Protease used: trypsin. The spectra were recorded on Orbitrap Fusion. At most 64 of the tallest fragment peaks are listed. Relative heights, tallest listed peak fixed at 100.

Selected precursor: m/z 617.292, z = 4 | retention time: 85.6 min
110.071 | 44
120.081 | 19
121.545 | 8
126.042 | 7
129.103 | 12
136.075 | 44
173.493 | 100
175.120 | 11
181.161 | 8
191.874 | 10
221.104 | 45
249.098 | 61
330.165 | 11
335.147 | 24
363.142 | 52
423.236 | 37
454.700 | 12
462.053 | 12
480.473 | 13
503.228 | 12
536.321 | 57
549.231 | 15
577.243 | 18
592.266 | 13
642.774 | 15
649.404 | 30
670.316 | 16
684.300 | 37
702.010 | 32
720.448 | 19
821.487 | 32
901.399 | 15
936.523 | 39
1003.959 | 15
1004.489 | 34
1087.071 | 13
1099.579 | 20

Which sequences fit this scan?
[Gln->pyro-Glu]-QHNPPSDRDAEHYDTAILFTR, probability 99%

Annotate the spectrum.
110.071 [imm(H)], 120.081 [imm(F)], 136.075 [imm(Y)], 175.120 [y1], 221.104 [a2], 249.098 [b2], 335.147 [a3], 363.142 [b3], 423.236 [y3], 536.321 [y4], 549.231 [b14 3+], 649.404 [y5], 684.300 [b12 2+], 702.010 [y18 3+], 720.448 [y6], 821.487 [y7], 936.523 [y8], 1099.579 [y9]